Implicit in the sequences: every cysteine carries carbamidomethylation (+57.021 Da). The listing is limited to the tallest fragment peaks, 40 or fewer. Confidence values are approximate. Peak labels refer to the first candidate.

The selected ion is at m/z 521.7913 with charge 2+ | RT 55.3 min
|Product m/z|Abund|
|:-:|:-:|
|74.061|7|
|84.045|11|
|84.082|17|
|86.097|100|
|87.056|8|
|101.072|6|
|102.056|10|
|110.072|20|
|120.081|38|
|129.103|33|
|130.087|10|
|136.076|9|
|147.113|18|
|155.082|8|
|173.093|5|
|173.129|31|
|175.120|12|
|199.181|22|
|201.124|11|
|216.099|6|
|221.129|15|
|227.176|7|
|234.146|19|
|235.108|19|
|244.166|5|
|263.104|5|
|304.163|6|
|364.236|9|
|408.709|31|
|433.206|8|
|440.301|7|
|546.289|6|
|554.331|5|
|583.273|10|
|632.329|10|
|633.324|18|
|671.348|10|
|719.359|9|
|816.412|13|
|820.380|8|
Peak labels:
84.045 → imm. E-H2O
84.082 → imm. K-NH3
86.097 → imm. L/I
102.056 → imm. E
129.103 → y1-H2O
130.087 → y1-NH3
147.113 → y1
199.181 → a2
227.176 → b2
234.146 → y2
408.709 → y8(2+)
583.273 → PGLEAD internal
719.359 → y7
816.412 → y8
Proposed sequence: LLPGLEADSK
How sure: moderate, 70%
Competing matches: anything else, very low, 30%
Precursor neutral mass: 1041.568 Da

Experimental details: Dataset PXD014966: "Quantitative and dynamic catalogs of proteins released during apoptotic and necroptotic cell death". The sample was prepared from Homo sapiens. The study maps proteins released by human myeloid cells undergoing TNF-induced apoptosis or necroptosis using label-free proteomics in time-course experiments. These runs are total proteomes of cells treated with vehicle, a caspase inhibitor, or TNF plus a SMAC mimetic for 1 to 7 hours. Recorded for this sample: time: 7 h; method: label-free. Cleavage enzyme: trypsin. The technique used to fragment the peptides was HCD.